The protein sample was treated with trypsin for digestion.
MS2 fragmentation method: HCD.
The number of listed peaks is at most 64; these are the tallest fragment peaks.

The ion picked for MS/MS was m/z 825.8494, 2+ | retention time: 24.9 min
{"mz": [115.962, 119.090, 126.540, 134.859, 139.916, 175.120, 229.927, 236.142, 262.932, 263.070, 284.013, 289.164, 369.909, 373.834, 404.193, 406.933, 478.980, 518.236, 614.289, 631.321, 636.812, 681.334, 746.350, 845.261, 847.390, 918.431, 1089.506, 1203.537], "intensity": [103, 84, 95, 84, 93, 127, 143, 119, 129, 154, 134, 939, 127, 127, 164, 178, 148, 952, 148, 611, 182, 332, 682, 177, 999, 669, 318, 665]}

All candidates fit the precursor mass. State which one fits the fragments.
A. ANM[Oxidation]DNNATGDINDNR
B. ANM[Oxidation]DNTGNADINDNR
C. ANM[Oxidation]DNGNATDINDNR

Candidate C: ANM[Oxidation]DNGNATDINDNR.

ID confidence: almost certain, 99%
Peak annotations: y1 at 175.120, int(M[Oxidation]D) at 263.070, y2 at 289.164, y3 at 404.193, y4 at 518.236, y5-NH3 at 614.289, y5 at 631.321, y6 at 746.350, y7 at 847.390, y8 at 918.431, y10 at 1089.506, y11 at 1203.537